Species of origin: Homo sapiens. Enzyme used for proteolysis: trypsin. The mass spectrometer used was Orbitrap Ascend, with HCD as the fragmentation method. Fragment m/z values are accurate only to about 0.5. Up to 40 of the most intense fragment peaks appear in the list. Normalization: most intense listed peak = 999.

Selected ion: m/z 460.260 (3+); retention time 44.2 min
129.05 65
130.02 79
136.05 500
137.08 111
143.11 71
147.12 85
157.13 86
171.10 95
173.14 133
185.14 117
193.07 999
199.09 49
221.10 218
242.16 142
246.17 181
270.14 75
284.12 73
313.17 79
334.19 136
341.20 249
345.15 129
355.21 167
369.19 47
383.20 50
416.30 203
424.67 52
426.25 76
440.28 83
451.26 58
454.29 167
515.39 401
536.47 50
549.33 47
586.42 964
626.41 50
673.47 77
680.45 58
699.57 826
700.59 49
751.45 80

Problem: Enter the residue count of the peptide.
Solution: Length: 13 residues.

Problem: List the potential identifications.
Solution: LRVSAPEVSVGHK
Confidence in the match: probable, 90%
Other possibilities: none found

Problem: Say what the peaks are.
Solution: b2++ = 136.05 | y3 = 341.20 | precursor-H2O+++ = 454.29 | a2 = 242.16 | b3++ = 185.14 | y3++ = 171.10 | y1 = 147.12 | y4 = 440.28 | y1-NH3 = 130.02 | b2 = 270.14 | y2 = 284.12 | y1-H2O = 129.05 | y6 = 626.41

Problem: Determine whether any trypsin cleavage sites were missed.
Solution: 1 altogether: after R2.